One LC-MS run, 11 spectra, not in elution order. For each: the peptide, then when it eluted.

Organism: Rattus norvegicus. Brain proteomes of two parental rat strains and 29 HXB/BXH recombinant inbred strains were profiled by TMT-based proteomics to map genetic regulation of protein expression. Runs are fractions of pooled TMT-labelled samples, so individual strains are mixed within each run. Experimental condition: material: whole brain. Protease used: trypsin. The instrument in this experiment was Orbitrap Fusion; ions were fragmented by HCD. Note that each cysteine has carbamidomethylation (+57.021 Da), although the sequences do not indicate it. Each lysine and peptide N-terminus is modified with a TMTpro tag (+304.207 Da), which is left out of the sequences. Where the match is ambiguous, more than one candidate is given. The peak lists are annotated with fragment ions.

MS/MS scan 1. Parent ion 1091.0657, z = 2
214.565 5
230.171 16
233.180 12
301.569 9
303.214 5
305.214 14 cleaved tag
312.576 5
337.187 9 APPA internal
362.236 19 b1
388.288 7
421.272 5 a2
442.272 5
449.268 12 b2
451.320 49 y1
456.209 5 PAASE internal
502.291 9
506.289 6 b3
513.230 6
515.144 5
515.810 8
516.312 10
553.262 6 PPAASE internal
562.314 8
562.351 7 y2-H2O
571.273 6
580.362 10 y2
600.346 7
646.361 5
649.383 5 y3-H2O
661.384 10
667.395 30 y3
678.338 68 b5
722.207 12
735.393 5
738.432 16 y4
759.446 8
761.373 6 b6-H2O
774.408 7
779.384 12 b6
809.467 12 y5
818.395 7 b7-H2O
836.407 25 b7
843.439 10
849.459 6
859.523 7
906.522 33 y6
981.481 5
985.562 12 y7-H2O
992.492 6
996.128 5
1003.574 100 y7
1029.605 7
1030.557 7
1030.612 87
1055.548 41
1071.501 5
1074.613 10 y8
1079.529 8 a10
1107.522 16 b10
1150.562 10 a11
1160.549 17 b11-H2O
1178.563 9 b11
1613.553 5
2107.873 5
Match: GSGGDTGPSSAPPAASEK
How sure: 99%
RT (min): 17.2

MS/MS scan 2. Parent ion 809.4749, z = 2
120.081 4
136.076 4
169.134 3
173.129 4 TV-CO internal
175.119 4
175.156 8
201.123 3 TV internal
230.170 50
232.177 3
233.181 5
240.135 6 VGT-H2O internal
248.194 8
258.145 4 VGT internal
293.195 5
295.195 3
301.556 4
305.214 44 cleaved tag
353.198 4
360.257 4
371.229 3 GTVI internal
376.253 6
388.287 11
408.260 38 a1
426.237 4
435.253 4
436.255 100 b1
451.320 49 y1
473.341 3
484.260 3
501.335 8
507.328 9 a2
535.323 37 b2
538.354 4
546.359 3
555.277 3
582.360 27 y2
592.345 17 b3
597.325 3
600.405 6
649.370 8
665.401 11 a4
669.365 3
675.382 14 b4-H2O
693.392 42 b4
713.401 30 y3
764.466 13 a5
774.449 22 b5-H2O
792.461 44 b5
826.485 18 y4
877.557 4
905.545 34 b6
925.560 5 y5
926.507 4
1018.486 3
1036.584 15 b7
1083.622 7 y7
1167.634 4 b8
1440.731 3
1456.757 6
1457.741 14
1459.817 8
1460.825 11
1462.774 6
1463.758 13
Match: MVGTVIMMK
How sure: 99%
RT (min): 70.2

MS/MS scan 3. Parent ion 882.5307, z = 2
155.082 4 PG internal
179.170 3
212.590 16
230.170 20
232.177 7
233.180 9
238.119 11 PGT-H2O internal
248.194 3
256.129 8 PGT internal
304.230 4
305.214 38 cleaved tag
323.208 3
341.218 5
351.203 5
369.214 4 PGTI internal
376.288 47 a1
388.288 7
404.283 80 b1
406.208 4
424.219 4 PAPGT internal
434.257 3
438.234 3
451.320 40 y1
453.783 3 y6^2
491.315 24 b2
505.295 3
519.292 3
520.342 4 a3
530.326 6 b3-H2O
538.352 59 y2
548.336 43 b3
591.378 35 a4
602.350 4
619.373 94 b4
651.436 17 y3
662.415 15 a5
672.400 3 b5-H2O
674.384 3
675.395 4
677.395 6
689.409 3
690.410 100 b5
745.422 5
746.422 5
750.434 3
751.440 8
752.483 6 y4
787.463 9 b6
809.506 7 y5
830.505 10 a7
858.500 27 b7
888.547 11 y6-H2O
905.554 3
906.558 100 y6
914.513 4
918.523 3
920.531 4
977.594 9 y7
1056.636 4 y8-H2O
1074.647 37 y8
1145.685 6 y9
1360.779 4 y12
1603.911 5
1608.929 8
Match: VSGAAPAPGTISK
How sure: 99%
RT (min): 38.0

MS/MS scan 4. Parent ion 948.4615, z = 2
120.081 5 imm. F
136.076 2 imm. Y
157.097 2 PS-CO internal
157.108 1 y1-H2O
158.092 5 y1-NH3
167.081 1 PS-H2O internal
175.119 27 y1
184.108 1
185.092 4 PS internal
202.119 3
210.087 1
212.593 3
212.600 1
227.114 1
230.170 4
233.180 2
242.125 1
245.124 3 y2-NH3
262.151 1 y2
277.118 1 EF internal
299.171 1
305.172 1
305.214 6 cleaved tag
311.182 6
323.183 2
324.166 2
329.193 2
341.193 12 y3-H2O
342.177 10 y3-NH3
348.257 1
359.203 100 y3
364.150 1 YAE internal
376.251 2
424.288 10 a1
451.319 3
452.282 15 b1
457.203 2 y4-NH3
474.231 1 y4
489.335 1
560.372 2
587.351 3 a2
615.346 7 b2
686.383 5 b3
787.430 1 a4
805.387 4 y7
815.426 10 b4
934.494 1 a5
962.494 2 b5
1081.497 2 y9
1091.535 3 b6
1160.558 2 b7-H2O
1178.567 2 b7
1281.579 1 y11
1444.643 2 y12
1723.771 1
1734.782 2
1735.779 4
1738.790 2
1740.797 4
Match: FYAEFESLMDPSR
How sure: 99%
RT (min): 84.7

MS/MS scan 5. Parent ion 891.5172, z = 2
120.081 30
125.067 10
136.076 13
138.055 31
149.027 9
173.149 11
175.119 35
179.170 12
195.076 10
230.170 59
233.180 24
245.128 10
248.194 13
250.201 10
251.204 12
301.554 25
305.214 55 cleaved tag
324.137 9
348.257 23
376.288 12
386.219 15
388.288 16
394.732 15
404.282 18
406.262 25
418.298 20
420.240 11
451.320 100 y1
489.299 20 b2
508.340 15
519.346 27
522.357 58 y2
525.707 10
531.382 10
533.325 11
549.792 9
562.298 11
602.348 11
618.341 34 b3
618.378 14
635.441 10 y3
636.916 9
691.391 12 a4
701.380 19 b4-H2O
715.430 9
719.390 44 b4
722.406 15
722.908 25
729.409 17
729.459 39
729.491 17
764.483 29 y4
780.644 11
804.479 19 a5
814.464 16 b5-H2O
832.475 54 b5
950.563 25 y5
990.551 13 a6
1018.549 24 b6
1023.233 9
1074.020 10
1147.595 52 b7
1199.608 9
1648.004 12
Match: PSETLWEIAK
How sure: 99%
RT (min): 71.2

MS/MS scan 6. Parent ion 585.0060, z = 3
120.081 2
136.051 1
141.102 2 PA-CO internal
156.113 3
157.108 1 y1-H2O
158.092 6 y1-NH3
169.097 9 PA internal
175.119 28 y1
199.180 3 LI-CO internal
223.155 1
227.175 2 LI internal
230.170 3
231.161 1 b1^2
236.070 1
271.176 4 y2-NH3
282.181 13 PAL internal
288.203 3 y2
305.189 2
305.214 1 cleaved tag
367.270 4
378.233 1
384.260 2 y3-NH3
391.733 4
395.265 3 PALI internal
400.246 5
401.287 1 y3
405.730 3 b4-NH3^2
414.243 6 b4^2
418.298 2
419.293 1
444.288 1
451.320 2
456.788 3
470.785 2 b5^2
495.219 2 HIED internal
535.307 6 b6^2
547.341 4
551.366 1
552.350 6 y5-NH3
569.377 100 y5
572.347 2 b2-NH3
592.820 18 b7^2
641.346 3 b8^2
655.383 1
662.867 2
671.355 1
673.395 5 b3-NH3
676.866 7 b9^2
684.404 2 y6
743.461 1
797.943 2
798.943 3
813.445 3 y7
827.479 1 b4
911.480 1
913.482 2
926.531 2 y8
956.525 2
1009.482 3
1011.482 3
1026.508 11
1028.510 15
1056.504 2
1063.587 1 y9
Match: RQTHIEDPALIR
How sure: 99%
RT (min): 19.8

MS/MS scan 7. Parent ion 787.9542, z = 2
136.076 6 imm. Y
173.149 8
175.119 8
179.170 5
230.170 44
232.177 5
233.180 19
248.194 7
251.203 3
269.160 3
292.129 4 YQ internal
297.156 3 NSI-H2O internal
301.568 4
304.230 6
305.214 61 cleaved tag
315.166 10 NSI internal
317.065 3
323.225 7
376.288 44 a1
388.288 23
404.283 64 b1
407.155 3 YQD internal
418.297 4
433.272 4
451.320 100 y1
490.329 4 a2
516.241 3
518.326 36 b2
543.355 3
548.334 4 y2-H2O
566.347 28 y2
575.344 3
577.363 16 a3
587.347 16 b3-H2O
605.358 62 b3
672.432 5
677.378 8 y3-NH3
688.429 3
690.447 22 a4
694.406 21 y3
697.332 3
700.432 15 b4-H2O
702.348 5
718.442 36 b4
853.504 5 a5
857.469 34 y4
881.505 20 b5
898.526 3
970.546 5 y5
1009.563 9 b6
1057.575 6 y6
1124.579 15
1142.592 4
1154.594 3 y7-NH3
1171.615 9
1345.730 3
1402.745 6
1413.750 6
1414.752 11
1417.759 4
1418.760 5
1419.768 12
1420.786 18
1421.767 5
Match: VNSIYQDK
How sure: 99%
RT (min): 38.7

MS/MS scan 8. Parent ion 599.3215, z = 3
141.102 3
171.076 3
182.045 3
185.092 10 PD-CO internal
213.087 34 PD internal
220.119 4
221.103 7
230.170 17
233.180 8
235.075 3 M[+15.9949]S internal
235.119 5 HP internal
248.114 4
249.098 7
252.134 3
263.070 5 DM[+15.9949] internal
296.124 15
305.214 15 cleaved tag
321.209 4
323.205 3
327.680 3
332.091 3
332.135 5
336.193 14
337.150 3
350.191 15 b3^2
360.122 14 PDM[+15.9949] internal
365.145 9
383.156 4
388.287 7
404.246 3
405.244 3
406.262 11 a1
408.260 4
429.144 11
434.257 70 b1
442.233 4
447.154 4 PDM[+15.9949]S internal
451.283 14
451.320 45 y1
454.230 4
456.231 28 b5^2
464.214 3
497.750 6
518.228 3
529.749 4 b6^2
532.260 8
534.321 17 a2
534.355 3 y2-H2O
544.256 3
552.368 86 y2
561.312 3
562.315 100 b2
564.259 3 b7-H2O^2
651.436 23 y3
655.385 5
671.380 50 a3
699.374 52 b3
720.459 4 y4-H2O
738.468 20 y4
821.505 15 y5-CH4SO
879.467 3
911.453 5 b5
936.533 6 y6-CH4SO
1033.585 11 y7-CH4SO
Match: EQHPDM[+15.9949]SVTK
How sure: 99%
RT (min): 11.0

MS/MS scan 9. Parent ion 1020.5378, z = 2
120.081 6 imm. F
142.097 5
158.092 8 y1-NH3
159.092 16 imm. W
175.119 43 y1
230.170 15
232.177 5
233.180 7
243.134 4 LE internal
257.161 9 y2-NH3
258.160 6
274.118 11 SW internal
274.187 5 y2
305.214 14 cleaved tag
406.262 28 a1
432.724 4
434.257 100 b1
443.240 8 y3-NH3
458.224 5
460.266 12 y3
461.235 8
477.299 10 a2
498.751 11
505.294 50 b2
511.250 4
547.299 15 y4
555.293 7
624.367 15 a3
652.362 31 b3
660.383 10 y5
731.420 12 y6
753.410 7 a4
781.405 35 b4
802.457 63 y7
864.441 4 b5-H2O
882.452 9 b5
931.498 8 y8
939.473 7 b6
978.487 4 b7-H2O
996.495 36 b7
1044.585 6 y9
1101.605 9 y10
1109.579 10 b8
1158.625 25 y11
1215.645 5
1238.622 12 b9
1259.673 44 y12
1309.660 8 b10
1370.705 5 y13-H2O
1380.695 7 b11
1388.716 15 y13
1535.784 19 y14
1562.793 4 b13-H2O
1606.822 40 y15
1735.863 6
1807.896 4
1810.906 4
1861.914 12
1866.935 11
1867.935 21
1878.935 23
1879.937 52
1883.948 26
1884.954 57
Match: EAFETGGLEAALSWVR
How sure: 99%
RT (min): 84.6

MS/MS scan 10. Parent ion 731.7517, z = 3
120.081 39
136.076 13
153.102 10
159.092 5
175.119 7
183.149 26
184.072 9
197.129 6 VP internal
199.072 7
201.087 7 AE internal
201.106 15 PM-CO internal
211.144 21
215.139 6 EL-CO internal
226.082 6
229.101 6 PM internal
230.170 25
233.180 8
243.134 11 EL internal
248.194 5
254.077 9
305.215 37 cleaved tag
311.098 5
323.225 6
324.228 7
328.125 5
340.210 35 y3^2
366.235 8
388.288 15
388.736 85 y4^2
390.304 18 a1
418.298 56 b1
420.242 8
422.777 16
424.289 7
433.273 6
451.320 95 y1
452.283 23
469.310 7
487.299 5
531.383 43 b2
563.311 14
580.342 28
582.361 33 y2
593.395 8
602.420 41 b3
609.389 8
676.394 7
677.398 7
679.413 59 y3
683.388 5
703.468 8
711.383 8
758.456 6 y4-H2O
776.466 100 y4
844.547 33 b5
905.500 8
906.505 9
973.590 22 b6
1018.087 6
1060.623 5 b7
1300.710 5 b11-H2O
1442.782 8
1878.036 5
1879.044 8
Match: IIAELESGGGSVPPMK
How sure: 99%
RT (min): 80.3

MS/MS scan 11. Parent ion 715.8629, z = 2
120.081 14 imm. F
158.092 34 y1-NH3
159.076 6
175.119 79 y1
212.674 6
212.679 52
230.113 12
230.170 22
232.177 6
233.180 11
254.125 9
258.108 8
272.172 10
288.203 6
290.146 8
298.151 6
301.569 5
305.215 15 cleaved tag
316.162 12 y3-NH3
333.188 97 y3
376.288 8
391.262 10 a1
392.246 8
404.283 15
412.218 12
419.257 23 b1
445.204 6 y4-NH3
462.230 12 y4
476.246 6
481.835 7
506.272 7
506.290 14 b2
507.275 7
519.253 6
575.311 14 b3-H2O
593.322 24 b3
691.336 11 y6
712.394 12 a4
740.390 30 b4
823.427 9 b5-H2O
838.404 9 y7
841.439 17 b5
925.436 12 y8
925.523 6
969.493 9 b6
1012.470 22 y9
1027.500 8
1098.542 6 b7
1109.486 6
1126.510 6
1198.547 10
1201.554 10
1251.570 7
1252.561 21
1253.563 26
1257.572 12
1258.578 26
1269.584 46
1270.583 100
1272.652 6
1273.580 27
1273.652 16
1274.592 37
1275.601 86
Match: NSSFTQEGTR
How sure: 99%
RT (min): 11.6